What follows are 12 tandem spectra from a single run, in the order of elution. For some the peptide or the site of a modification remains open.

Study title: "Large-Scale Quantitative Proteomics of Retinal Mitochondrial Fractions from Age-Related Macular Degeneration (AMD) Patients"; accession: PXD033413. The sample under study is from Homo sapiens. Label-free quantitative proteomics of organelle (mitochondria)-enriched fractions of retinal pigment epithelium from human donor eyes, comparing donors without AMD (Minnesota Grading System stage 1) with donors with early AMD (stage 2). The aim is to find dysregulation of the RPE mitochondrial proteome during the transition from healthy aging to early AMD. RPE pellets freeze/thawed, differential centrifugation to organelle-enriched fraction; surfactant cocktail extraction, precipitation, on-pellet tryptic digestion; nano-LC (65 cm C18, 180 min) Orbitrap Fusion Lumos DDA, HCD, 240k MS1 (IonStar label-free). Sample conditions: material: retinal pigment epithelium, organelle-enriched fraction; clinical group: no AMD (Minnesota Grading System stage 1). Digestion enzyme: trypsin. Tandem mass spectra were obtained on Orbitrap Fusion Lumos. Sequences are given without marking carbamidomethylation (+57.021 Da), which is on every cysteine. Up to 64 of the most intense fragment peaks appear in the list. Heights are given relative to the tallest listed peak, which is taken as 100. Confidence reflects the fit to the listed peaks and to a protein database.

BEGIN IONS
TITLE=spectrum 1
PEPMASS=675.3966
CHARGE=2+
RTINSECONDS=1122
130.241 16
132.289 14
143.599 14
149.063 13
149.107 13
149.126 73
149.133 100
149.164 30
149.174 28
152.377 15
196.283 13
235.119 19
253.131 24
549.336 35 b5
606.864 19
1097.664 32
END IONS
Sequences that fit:
* ALRAHLLETTPK (prob. 0.45)
Precursor neutral mass: 1348.779 Da

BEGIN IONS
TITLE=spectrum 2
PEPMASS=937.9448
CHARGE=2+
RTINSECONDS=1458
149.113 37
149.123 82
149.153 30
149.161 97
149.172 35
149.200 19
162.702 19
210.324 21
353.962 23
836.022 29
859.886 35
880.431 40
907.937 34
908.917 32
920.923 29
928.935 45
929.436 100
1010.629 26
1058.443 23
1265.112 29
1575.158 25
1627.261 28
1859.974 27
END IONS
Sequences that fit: no reliable match
Precursor neutral mass: 1873.875 Da

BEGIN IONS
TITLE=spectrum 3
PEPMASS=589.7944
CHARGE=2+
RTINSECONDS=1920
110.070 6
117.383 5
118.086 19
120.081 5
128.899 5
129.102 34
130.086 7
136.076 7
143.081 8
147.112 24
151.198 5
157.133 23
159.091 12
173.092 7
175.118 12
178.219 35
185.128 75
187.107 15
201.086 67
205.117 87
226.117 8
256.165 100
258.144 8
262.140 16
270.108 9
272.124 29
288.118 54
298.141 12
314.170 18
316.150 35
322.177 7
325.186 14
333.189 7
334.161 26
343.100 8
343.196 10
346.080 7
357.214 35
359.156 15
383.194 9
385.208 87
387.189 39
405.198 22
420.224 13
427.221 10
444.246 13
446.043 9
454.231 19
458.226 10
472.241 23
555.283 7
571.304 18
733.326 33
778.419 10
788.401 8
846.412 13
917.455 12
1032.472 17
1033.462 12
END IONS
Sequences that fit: no peptide assigned
Precursor neutral mass: 1177.574 Da

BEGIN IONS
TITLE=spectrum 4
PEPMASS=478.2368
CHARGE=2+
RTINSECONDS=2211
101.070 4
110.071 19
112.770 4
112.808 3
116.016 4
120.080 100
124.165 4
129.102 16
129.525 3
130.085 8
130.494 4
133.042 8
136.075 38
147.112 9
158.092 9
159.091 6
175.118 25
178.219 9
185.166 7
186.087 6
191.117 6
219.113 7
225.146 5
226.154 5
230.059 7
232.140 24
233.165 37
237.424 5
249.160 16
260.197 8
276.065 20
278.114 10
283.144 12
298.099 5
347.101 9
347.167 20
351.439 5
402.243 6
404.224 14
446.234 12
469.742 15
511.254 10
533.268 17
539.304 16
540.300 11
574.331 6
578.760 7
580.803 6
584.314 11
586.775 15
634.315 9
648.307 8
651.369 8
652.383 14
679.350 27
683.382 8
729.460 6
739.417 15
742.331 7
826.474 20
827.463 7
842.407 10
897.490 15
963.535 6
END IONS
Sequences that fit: unknown
Precursor neutral mass: 954.459 Da

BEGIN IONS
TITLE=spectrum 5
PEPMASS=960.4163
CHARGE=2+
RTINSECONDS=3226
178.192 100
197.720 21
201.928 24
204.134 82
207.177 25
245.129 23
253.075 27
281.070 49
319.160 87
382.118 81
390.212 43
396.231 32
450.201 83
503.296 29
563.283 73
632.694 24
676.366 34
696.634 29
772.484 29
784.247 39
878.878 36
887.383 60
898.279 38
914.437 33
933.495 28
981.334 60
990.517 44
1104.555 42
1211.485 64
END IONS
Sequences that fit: no confident match
Precursor neutral mass: 1918.818 Da

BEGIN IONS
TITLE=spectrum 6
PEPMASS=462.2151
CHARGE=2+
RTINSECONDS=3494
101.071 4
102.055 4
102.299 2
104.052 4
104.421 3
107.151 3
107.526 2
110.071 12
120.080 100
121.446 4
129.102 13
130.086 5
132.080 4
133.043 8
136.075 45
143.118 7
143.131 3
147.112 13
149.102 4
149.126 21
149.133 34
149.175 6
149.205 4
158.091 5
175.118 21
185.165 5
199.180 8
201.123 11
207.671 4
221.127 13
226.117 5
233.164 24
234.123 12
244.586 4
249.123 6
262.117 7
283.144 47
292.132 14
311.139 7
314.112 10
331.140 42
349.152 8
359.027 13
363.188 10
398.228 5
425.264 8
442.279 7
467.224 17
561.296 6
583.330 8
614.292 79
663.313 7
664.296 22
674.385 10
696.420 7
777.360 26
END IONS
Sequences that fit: none found
Precursor neutral mass: 922.416 Da

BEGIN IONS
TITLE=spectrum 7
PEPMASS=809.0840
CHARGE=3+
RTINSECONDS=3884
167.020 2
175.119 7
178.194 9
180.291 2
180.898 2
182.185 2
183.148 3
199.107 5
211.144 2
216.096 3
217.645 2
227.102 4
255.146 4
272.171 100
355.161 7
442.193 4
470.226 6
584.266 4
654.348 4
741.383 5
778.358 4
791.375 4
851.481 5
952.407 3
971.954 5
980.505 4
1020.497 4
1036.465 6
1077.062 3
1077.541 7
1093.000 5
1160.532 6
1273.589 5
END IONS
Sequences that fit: not identified
Precursor neutral mass: 2424.230 Da

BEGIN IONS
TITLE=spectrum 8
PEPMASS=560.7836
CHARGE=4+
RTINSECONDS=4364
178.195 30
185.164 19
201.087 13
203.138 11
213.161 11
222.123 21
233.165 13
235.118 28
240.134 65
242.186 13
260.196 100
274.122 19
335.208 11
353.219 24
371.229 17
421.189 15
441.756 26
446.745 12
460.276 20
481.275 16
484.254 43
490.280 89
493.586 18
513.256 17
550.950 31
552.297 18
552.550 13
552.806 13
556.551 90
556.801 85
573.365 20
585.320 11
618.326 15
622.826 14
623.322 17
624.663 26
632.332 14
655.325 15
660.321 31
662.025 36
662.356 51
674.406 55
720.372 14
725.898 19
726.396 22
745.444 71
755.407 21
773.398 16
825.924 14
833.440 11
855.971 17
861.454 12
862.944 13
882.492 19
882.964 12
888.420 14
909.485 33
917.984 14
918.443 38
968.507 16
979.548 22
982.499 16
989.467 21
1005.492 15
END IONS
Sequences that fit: unknown
Precursor neutral mass: 2239.105 Da
Some peaks fit a peptide that may have been co-isolated: EKLCFLDKVEPHATIAEIK (4+), giving y2 260.196, b3 371.229, y4 460.276, y5 573.365, y6 674.406, y7 745.444

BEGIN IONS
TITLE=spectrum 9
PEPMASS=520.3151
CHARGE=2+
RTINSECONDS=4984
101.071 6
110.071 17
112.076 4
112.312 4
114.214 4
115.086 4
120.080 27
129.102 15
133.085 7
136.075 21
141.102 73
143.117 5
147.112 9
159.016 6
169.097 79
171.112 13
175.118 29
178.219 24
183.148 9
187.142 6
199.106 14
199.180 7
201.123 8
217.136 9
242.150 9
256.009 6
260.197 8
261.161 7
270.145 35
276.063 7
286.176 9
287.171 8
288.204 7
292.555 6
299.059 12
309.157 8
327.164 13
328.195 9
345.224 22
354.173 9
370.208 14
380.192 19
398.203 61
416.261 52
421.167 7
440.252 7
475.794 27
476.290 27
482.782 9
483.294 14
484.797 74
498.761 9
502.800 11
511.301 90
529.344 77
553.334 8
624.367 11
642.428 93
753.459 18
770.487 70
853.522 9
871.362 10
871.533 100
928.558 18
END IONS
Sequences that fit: unidentified
Precursor neutral mass: 1038.616 Da

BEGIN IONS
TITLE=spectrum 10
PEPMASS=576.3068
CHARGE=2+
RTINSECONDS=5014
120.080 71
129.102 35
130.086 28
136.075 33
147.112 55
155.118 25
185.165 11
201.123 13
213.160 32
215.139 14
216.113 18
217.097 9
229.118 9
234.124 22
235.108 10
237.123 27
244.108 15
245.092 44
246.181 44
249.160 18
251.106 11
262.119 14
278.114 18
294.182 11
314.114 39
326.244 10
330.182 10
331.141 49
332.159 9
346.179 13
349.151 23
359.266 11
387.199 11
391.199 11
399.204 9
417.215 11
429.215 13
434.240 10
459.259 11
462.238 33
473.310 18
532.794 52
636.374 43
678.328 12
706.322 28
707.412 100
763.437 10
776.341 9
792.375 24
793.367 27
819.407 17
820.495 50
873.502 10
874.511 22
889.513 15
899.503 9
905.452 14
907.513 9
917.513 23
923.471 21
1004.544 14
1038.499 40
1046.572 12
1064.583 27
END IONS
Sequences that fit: none found
Precursor neutral mass: 1150.599 Da

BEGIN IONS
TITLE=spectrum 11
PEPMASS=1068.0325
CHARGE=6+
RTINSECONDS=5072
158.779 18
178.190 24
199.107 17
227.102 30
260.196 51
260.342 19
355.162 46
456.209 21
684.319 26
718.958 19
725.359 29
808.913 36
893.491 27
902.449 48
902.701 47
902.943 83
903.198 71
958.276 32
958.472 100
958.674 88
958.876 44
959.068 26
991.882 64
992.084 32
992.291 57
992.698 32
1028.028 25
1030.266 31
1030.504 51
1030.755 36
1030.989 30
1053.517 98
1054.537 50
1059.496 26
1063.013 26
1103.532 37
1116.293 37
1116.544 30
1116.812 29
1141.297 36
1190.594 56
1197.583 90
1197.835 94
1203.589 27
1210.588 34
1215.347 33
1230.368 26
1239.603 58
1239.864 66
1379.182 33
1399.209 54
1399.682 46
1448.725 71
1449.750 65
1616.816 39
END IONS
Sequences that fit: none found
Precursor neutral mass: 6402.151 Da

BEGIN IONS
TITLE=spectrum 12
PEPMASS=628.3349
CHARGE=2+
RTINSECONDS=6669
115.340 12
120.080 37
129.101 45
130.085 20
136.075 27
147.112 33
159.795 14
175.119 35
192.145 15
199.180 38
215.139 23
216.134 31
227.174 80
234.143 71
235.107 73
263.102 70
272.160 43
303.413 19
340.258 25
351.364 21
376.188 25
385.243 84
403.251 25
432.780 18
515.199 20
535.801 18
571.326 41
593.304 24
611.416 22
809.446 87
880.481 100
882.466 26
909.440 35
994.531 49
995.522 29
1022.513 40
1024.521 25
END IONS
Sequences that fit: no confident match
Precursor neutral mass: 1254.655 Da